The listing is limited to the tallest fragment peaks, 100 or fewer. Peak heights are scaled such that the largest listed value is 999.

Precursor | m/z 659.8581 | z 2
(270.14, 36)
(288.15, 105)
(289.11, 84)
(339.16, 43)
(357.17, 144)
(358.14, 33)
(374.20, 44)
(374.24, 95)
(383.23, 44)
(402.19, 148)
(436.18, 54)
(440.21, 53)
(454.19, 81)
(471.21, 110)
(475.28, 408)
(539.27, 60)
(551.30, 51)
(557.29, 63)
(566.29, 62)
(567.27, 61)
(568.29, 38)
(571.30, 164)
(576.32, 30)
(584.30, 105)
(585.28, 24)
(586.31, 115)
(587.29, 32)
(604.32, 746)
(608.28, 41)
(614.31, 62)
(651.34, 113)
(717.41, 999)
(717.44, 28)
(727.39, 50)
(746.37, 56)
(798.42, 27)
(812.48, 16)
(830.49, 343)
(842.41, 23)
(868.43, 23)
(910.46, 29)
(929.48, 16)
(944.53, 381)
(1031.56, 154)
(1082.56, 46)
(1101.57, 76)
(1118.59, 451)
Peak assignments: y3 +NLK 374.24, y4 +T 475.28, y5 +E 604.32, y6 +L 717.41, y7 +L 830.49, y8 +N 944.53, y9 +S 1031.56, y10 +S 1118.59, b3 +SIS 288.15, y5-H2O 586.31, y5-NH3 587.29, y7-H2O 812.48, y10-NH3 1101.57, y10-NH3++ 551.30, b3-H2O 270.14, b4-H2O 357.17, b5-H2O 471.21, b6-H2O 584.30, b6-NH3 585.28, p-NH3++ 651.34, int. SSN 289.11, int. ISSN 402.19
Assignment: SISSNLLETNLK
Certainty: firm
Next best: none found
Modifications: none
Molecular formula: C56H99N15O21
Backbone bonds with an ion: 8 of 11
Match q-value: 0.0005
Protein match: Laccase BP76 (A0A0S3AND7)
Cleavage: one end was not made by the enzyme
Order taken from the database: S1-I2, N10-K12

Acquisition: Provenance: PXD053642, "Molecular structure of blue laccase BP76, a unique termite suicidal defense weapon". Sample species: Neocapritermes taracua. The study determines the structure of the native blue laccase BP76 that termite workers store externally for suicidal colony defence. A single LC-MS/MS run of digested purified protein was used to characterise the modification product of a K189–C292 crosslink and to confirm suspected sequence mutations. Sample conditions: material: purified blue laccase BP76 protein; extract: LysC and trypsin digest. Cleaved with trypsin. Instrument = timsTOF SCP.